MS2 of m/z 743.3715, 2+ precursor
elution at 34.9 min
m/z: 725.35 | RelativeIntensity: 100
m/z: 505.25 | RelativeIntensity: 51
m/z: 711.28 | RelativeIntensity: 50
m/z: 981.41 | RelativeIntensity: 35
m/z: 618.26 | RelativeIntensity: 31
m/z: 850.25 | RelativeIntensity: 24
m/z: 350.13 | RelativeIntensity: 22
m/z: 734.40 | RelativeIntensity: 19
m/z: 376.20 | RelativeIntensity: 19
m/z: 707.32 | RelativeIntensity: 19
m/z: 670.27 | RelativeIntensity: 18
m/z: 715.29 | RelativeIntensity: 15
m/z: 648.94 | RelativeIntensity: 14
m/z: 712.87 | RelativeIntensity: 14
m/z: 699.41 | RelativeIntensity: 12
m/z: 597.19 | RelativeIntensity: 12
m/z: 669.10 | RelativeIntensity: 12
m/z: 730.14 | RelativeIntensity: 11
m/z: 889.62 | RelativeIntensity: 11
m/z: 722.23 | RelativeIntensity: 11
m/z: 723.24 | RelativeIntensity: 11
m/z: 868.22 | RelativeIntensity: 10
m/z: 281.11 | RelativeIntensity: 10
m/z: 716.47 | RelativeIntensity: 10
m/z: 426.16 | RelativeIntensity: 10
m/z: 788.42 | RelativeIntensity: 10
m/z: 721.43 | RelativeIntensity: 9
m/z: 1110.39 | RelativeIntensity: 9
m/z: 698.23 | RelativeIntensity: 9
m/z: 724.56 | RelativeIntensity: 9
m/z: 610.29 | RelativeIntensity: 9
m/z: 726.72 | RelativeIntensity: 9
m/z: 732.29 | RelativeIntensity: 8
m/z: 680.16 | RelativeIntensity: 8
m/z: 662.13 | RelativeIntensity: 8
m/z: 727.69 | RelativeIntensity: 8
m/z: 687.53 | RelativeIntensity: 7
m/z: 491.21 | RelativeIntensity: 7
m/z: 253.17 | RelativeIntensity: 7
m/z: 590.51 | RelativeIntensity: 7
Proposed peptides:
1. (ac)-M(ox)EDYTK(ac)IEK(tmt) (prob. 99%)
Calculated monoisotopic mass: 1484.7272 Da; Share of listed intensity explained: 40%; Organism: Homo sapiens; Neutral mass: 1484.728 Da
Fragment assignments: {"y1": 376.20, "b7(2+)": 491.21, "y2": 505.25, "b4": 597.19, "y3": 618.26, "y8(2+)": 648.94, "b5-H2O": 680.16, "b5": 698.23, "prec-H2O(2+)": 734.40, "y4": 788.42, "b6-H2O": 850.25, "b6": 868.22, "y5": 889.62, "b7": 981.41, "b8": 1110.39}

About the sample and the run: The sample analysed here came from Homo sapiens. The sample: material: cells; health: high grade serous ovarian cancer; extract: acetyl-lysine peptide enrichment (acetylome); multiplexed conditions: cell line pairs (platinum-sensitive and resistant), carboplatin 8 h, 24 h or vehicle, plus bridge channel. Digested with trypsin. Tandem mass spectra were obtained on Orbitrap Fusion by means of CID fragmentation. Expect fragment mass errors of up to 0.5 m/z.